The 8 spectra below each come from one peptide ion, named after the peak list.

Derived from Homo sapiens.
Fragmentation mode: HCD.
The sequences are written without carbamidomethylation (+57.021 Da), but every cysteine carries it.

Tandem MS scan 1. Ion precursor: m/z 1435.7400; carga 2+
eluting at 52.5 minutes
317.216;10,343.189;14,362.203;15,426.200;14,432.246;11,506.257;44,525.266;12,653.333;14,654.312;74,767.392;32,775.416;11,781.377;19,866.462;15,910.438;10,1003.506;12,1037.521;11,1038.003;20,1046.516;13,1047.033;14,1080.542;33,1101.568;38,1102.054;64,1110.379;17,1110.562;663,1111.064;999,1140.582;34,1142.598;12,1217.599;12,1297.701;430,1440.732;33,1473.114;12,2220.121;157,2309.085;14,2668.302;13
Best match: ILMHRWRYPSLSLHGIEGAFSGSGAK [high]
Order not fixed by the main ion series: I1-R5, W6-L13, G15-I16, G18-A19, S21-G22, S23-K26
Matched peaks: 362.203 [y4]; 506.257 [y6]; 653.333 [y7]; 781.377 [y9]; 910.438 [y10]; 1080.542 [y12]; 1217.599 [y13]; 2220.121 [y21]; 1110.562 [y21++]; 1101.568 [y21-H2O++]; 1102.054 [y21-NH3++]; 1111.064 [y21++ iso1]

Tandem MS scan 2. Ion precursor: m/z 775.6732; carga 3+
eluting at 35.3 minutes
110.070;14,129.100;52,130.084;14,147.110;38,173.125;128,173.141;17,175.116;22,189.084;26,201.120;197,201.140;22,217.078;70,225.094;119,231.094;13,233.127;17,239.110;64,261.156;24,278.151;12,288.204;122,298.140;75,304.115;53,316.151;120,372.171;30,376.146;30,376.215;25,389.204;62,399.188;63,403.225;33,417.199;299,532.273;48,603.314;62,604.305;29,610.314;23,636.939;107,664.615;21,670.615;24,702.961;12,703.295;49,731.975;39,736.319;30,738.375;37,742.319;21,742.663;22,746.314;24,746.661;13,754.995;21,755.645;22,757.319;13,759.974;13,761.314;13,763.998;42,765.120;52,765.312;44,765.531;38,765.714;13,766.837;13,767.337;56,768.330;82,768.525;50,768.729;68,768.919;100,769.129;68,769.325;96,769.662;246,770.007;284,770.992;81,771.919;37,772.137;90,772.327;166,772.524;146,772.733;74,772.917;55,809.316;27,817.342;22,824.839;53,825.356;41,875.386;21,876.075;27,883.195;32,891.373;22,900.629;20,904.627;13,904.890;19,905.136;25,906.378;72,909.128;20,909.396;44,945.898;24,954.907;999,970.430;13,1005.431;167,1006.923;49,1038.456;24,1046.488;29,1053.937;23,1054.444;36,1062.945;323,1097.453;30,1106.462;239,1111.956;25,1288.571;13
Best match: LSDTPYDSSASYEKENEMMK [very high]
Order not fixed by the main ion series: S8-A10, S11-Y12, E13-M18
Matched peaks: 147.110 [y1]; 278.151 [y2]; 1038.456 [y8]; 1288.571 [y10]; 767.337 [y13++]; 824.839 [y14++]; 906.378 [y15++]; 954.907 [y16++]; 1005.431 [y17++]; 1062.945 [y18++]; 1106.462 [y19++]; 201.120 [b2]; 316.151 [b3]; 417.199 [b4]; 130.084 [y1-NH3]; 945.898 [y16-H2O++]; 1053.937 [y18-H2O++]; 1054.444 [y18-NH3++]; 1097.453 [y19-H2O++]; 298.140 [b3-H2O]; 399.188 [b4-H2O]; 173.125 [a2]; 389.204 [a4]; 769.662 [precursor-H2O+++]; 770.007 [precursor-NH3+++]; 304.115 [SDT internal]

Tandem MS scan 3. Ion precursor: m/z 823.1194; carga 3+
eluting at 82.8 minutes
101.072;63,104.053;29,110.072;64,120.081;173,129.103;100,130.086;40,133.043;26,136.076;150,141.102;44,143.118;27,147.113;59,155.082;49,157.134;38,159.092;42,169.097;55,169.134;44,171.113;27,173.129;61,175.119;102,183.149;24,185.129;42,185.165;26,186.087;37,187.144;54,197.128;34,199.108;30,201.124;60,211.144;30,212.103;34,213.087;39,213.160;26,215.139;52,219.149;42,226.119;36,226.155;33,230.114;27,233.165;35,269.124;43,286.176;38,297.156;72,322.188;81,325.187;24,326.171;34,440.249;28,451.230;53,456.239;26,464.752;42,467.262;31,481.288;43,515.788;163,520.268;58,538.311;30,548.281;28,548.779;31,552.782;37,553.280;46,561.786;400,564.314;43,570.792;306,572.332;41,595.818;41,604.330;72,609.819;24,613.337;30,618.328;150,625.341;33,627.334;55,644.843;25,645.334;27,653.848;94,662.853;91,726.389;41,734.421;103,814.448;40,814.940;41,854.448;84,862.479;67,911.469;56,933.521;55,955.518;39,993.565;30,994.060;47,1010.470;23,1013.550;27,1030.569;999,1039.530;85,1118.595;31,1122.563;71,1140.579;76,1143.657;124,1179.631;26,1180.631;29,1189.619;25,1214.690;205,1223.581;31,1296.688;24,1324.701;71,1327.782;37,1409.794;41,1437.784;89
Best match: RGPGLGSTQGQTIALPAQGLIEFR [very high]
Order not fixed by the main ion series: R1-L5, G19-L20
Matched peaks: 175.119 [y1]; 322.188 [y2]; 451.230 [y3]; 226.119 [y3++]; 564.314 [y4]; 734.421 [y6]; 862.479 [y7]; 933.521 [y8]; 467.262 [y8++]; 1030.569 [y9]; 515.788 [y9++]; 1143.657 [y10]; 572.332 [y10++]; 1214.690 [y11]; 1327.782 [y12]; 481.288 [b5]; 538.311 [b6]; 625.341 [b7]; 726.389 [b8]; 854.448 [b9]; 911.469 [b10]; 456.239 [b10++]; 1039.530 [b11]; 520.268 [b11++]; 1140.579 [b12]; 570.792 [b12++]; 627.334 [b13++]; 1324.701 [b14]; 662.853 [b14++]; 1437.784 [b15]; 1013.550 [y9-NH3]; 1122.563 [b12-H2O]; 561.786 [b12-H2O++]; 618.328 [b13-H2O++]; 653.848 [b14-H2O++]; 1409.794 [a15]; 141.102 [PA-CO internal]; 143.118 [GL-CO internal]; 155.082 [GP internal]; 157.134 [IA-CO internal]; 169.097 [PA internal]; 171.113 [GL internal]; 183.149 [LP-CO internal]; 185.129 [IA internal]; 186.087 [QG internal]; 187.144 [TI-CO internal]; 197.128 [TI-H2O internal]; 211.144 [LP internal]; 212.103 [GPG internal]; 215.139 [TI internal]; 230.114 [TQ internal]; 286.176 [TIA internal]; 297.156 [PAQ internal]; 325.187 [GPGL internal]; 101.072 [immonium Q]; 120.081 [immonium F]

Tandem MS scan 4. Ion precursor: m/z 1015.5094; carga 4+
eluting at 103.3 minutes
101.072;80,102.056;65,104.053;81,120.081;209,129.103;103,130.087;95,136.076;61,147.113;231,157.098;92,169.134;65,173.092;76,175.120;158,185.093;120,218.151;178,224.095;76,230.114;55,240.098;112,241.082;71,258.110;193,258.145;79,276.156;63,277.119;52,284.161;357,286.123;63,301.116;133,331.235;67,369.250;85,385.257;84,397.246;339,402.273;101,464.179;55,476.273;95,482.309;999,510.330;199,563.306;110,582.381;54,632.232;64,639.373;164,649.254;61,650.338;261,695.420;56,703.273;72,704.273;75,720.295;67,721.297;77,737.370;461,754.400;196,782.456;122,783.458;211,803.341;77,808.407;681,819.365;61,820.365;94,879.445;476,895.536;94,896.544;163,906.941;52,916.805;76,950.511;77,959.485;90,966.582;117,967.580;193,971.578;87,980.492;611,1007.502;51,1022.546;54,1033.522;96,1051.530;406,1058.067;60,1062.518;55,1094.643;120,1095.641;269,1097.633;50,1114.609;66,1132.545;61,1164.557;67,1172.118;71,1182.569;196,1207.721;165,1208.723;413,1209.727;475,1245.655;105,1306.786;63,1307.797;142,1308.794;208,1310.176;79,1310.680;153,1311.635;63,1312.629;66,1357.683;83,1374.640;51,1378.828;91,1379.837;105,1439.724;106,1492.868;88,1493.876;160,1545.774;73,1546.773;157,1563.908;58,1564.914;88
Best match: (+42.01)-AEREIVRDIKEKLCYVALDFEQEMATAASSSSLEK [high]
Order not fixed by the main ion series: A1-E21, S32-L33
Matched peaks: 147.113 [y1]; 276.156 [y2]; 476.273 [y4]; 563.306 [y5]; 650.338 [y6]; 737.370 [y7]; 808.407 [y8]; 879.445 [y9]; 980.492 [y10]; 1051.530 [y11]; 1182.569 [y12]; 1310.680 [b21++]; 916.805 [b22+++]; 129.103 [y1-H2O]; 130.087 [y1-NH3]; 258.145 [y2-H2O]; 1033.522 [y11-H2O]; 1164.557 [y12-H2O]; 230.114 [AAS internal]; 101.072 [immonium Q]; 102.056 [immonium E]; 104.053 [immonium M]; 120.081 [immonium F]; 136.076 [immonium Y]

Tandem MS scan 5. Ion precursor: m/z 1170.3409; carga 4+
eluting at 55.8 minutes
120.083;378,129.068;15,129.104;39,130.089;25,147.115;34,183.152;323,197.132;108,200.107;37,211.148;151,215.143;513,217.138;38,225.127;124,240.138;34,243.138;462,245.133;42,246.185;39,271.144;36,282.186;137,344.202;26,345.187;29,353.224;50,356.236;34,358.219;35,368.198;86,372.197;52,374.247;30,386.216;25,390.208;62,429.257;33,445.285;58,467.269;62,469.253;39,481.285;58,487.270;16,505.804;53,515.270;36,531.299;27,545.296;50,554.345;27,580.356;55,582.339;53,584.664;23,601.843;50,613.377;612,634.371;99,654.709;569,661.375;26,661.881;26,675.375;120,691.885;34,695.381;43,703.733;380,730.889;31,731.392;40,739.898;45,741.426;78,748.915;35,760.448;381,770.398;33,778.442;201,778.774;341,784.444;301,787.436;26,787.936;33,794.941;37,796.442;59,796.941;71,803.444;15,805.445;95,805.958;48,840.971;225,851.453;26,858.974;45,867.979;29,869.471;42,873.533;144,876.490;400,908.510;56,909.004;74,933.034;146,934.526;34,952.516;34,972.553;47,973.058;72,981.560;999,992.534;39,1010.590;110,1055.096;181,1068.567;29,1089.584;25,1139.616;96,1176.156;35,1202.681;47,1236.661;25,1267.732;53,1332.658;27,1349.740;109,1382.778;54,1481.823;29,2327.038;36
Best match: ELPETHQMLLQTCRDFAEKELFPIAAQVDKEHLFPAAQVK [very high]
Order not fixed by the main ion series: E1-L2, P3-K19, K30-E31, P35-A36
Matched peaks: 147.115 [y1]; 246.185 [y2]; 374.247 [y3]; 445.285 [y4]; 613.377 [y6]; 760.448 [y7]; 873.533 [y8]; 1010.590 [y9]; 505.804 [y9++]; 1267.732 [y11]; 634.371 [y11++]; 1382.778 [y12]; 691.885 [y12++]; 1481.823 [y13]; 805.445 [y14++]; 840.971 [y15++]; 876.490 [y16++]; 584.664 [y16+++]; 933.034 [y17++]; 981.560 [y18++]; 654.709 [y18+++]; 1055.096 [y19++]; 703.733 [y19+++]; 741.426 [y20+++]; 1176.156 [y21++]; 784.444 [y21+++]; 243.138 [b2]; 129.104 [y1-H2O]; 130.089 [y1-NH3]; 356.236 [y3-H2O]; 796.442 [y14-H2O++]; 796.941 [y14-NH3++]; 867.979 [y16-NH3++]; 972.553 [y18-H2O++]; 225.127 [b2-H2O]; 215.143 [a2]; 183.152 [LP-CO internal]; 200.107 [AQ internal]; 211.148 [LP internal]; 217.138 [FP-CO internal]; 240.138 [PAA internal]; 245.133 [FP internal]; 271.144 [AAQ internal]; 282.186 [PIA internal]; 353.224 [PIAA internal]; 358.219 [MLL internal]; 368.198 [PAAQ internal]; 372.197 [ELF-H2O internal]; 390.208 [ELF internal]; 429.257 [FPIA internal]; 467.269 [PAAQV internal]; 481.285 [PIAAQ internal]; 580.356 [PIAAQV internal]; 120.083 [immonium F]; 973.058 [y18-H2O++ iso1]

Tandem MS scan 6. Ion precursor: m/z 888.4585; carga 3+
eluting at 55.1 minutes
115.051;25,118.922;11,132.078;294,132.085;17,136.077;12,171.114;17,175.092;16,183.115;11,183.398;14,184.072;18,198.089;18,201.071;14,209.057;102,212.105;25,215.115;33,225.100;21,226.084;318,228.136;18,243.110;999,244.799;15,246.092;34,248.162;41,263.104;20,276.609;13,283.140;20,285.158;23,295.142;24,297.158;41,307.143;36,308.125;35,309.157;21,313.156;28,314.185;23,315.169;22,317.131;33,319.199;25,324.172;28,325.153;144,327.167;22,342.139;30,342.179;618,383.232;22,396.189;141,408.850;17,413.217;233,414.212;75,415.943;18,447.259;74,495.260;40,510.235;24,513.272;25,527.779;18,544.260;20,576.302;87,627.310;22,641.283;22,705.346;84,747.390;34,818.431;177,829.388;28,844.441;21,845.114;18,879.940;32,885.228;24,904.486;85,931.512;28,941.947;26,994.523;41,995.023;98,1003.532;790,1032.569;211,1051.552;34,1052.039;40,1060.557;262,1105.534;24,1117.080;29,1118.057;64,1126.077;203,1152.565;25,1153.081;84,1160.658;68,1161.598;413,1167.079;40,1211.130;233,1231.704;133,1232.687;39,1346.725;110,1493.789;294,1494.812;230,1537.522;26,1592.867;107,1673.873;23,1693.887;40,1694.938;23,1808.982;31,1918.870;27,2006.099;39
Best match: NQVAMNPTNTVFDAKRLIGRRFD [high]
Order not fixed by the main ion series: N1-Q2, P7-T8, N9-T10, A14-G19, R20-D23
Matched peaks: 297.158 [y4++]; 1231.704 [y10]; 1346.725 [y11]; 1493.789 [y12]; 1592.867 [y13]; 904.486 [y15++]; 2006.099 [y17]; 1003.532 [y17++]; 1060.557 [y18++]; 1126.077 [y19++]; 1161.598 [y20++]; 1211.130 [y21++]; 243.110 [b2]; 342.179 [b3]; 413.217 [b4]; 544.260 [b5]; 263.104 [y2-H2O]; 994.523 [y17-H2O++]; 995.023 [y17-NH3++]; 1051.552 [y18-H2O++]; 1052.039 [y18-NH3++]; 1117.080 [y19-H2O++]; 1153.081 [y20-NH3++]; 225.100 [b2-H2O]; 226.084 [b2-NH3]; 324.172 [b3-H2O]; 325.153 [b3-NH3]; 396.189 [b4-NH3]; 641.283 [b6-NH3]; 1152.565 [b11-H2O]; 215.115 [a2]; 314.185 [a3]

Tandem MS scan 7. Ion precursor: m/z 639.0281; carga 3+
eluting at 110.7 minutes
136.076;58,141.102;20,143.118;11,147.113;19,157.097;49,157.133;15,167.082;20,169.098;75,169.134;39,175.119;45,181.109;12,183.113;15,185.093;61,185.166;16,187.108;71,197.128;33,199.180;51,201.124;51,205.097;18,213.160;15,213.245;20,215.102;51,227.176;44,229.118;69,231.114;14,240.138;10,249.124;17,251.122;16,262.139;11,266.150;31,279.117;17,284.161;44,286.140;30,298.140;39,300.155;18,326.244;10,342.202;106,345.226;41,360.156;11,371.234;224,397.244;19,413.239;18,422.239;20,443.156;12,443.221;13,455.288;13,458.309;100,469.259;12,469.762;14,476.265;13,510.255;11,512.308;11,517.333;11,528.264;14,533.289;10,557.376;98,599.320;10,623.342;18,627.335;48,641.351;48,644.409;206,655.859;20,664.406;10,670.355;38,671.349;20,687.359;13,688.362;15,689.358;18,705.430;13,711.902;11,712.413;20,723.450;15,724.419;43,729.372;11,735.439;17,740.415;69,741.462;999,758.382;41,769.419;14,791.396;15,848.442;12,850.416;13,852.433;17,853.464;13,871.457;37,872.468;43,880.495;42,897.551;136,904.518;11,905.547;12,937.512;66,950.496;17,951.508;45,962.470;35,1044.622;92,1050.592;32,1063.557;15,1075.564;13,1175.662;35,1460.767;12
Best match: LDLIADVMFGVPSVIVAR [very high]
Order not fixed by the main ion series: L1-D2, A5-D6, G10-V11, V16-A17
Matched peaks: 175.119 [y1]; 345.226 [y3]; 458.309 [y4]; 557.376 [y5]; 644.409 [y6]; 741.462 [y7]; 371.234 [y7++]; 897.551 [y9]; 1044.622 [y10]; 1175.662 [y11]; 229.118 [b2]; 342.202 [b3]; 455.288 [b4]; 641.351 [b6]; 740.415 [b7]; 871.457 [b8]; 723.450 [y7-H2O]; 623.342 [b6-H2O]; 201.124 [a2]; 157.097 [GV internal]; 167.082 [PS-H2O internal]; 169.098 [SV-H2O internal]; 169.134 [VP-CO internal]; 185.093 [PS internal]; 185.166 [VI-CO internal]; 187.108 [SV internal]; 197.128 [VP internal]; 199.180 [LI-CO internal]; 205.097 [FG internal]; 213.160 [VI internal]; 215.102 [DV internal]; 227.176 [LI internal]; 251.122 [MF-CO internal]; 266.150 [VPS-H2O internal]; 279.117 [MF internal]; 284.161 [VPS internal]; 286.140 [ADV internal]; 300.155 [IAD internal]; 397.244 [PSVI internal]; 413.239 [DLIA internal]

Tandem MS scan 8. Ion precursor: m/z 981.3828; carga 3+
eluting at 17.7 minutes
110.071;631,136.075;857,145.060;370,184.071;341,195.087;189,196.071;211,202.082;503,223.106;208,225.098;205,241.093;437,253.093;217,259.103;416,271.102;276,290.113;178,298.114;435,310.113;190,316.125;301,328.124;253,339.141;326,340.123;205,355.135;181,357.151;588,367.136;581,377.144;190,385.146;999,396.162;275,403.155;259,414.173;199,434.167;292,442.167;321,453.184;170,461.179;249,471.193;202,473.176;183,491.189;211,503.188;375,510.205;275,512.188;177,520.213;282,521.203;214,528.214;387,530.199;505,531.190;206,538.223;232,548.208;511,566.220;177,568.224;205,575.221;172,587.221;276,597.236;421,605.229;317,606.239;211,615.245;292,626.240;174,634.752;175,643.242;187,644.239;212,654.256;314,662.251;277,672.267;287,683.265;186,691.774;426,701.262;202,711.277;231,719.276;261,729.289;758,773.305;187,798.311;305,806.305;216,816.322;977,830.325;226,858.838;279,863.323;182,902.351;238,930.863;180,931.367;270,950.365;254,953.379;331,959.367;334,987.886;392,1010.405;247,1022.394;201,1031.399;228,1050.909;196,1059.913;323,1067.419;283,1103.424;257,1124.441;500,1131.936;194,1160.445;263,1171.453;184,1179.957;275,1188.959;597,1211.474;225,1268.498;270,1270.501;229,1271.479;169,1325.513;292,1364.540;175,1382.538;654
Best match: GGSGGSYGGGSGSGGGSGGGYGGGSGGGHSGGSGGGHSGG [very high]
Order not fixed by the main ion series: G1-S3, H37-G40
Matched peaks: 357.151 [y4]; 414.173 [y5]; 471.193 [y6]; 528.214 [y7]; 615.245 [y8]; 672.267 [y9]; 729.289 [y10]; 816.322 [y11]; 953.379 [y12]; 1010.405 [y13]; 1067.419 [y14]; 1124.441 [y15]; 1211.474 [y16]; 606.239 [y16++]; 1268.498 [y17]; 634.752 [y17++]; 1325.513 [y18]; 1382.538 [y19]; 691.774 [y19++]; 773.305 [y20++]; 830.325 [y22++]; 858.838 [y23++]; 902.351 [y24++]; 930.863 [y25++]; 959.367 [y26++]; 987.886 [y27++]; 1031.399 [y28++]; 1059.913 [y29++]; 1103.424 [y30++]; 1131.936 [y31++]; 1160.445 [y32++]; 1188.959 [y33++]; 1270.501 [y34++]; 202.082 [b3]; 259.103 [b4]; 316.125 [b5]; 403.155 [b6]; 566.220 [b7]; 339.141 [y4-H2O]; 396.162 [y5-H2O]; 453.184 [y6-H2O]; 510.205 [y7-H2O]; 597.236 [y8-H2O]; 654.256 [y9-H2O]; 711.277 [y10-H2O]; 798.311 [y11-H2O]; 1364.540 [y19-H2O]; 1022.394 [y28-H2O++]; 1050.909 [y29-H2O++]; 1179.957 [y33-H2O++]; 184.071 [b3-H2O]; 241.093 [b4-H2O]; 298.114 [b5-H2O]; 385.146 [b6-H2O]; 548.208 [b7-H2O]; 605.229 [b8-H2O]; 662.251 [b9-H2O]; 719.276 [b10-H2O]; 806.305 [b11-H2O]; 863.323 [b12-H2O]; 950.365 [b13-H2O]; 538.223 [a7]; 145.060 [GS internal]; 195.087 [GH internal]; 225.098 [HS internal]; 110.071 [immonium H]; 136.075 [immonium Y]; 931.367 [y25++ iso1]